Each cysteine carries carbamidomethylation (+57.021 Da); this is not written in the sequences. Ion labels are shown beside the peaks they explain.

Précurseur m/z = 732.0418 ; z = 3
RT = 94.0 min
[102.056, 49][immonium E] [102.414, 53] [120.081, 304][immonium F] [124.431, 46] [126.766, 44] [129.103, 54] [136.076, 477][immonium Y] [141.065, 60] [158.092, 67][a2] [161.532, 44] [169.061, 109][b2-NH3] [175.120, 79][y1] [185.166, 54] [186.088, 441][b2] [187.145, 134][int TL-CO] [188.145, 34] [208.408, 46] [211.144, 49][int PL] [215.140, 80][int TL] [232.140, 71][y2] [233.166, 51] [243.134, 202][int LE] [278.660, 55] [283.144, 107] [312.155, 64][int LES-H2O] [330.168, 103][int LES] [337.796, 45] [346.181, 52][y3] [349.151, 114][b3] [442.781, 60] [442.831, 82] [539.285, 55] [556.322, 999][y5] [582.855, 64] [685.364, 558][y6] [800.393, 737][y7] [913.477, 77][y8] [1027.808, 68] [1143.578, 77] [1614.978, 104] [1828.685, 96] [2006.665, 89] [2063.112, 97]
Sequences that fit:
* ANYFLESILETLDEPLNGR, secure, 99%
PTMs: none; Elemental formula: C98H152N24O33; Matched intensity: 76%; Cleavages seen: 9 of 18; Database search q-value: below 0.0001; Observed mass: 2193.104 Da

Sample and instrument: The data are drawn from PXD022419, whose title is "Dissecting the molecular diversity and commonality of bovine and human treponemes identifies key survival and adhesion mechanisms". Sample conditions: material: cell pellet. The enzyme used for digestion was trypsin. Data were collected on Q Exactive.